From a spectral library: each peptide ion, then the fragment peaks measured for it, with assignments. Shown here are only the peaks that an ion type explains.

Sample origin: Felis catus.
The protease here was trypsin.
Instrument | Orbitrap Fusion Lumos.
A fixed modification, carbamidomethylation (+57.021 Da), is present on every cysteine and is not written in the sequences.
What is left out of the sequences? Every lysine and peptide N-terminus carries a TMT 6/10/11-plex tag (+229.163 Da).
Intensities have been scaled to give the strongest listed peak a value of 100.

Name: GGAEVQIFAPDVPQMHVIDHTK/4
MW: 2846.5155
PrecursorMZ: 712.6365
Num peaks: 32
101.071 7 imm. Q
120.080 22 imm. F
213.086 21 int PD
226.118 9 int PQ
228.134 6 int VQ
230.170 6 tag ion
312.155 9 int PDV
376.275 18 y1
477.322 11 y2
494.217 6 int PQMH
539.813 8 y7(2+)
544.292 65 b4
593.287 6 int PQMHV
605.333 10 y8(2+)
614.381 25 y3
643.360 36 b5
717.889 69 y10(2+)
729.408 16 y4
743.424 9 a6
767.423 29 y11(2+)
771.418 100 b6
824.939 7 y12(2+)
842.491 23 y5
873.462 44 y13(2+)
884.503 31 b7
908.979 7 y14(2+)
941.559 14 y6
982.515 9 y15(2+)
1031.569 8 b8
1078.620 15 y7
1102.612 6 b9
1434.767 12 y10
How sure: 99%

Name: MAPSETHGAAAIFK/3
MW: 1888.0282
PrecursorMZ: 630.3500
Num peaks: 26
110.071 76 imm. H
120.080 19 imm. F
195.087 13 int HG
230.170 45 tag ion
361.212 12 b1
376.276 36 y1
432.248 24 b2
483.239 9 b7-18(2+)
492.245 29 b7(2+)
511.750 16 b8-18(2+)
520.756 100 b8(2+)
523.345 69 y2
547.270 9 b9-18(2+)
556.274 67 b9(2+)
591.793 48 b10(2+)
616.330 12 b4
627.311 29 b11(2+)
636.428 36 y3
683.851 9 b12(2+)
707.464 39 y4
745.376 54 b5
778.501 40 y5
828.411 23 b6-18
846.422 68 b6
849.542 13 y6
906.560 55 y7
How sure: 99%

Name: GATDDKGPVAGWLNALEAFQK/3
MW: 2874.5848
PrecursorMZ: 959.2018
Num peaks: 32
159.092 12 imm. W
230.170 88 tag ion
314.172 12 int ALE
376.276 79 y1
504.335 56 y2
523.797 19 b6(2+)
552.308 35 b7(2+)
574.304 61 b4
650.371 62 b9(2+)
651.402 60 y3
685.888 67 b10(2+)
689.332 71 b5
714.399 100 b11(2+)
722.440 74 y4
807.439 98 b12(2+)
851.482 62 y5
863.978 61 b13(2+)
921.001 91 b14(2+)
953.196 19 prec-18(3+)
956.520 75 b15(2+)
964.567 48 y6
1013.063 25 b16(2+)
1035.600 40 y7
1077.582 36 b17(2+)
1094.141 29 y16(2+)
1113.107 16 b18(2+)
1149.649 51 y8
1151.655 13 y17(2+)
1262.725 29 y9
1299.730 14 b9
1505.828 19 y11
1576.869 20 y12
How sure: 99%

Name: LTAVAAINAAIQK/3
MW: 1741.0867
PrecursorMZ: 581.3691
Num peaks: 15
228.134 8 int IN
230.170 29 tag ion
343.255 11 b1
376.276 59 y1
487.309 11 y2-17
504.335 48 y2
515.339 13 b3
614.408 31 b4
617.418 41 y3
685.444 48 b5
688.459 19 y4
728.492 8 a6
756.482 100 b6
759.494 10 y5
869.564 12 b7
How sure: 99%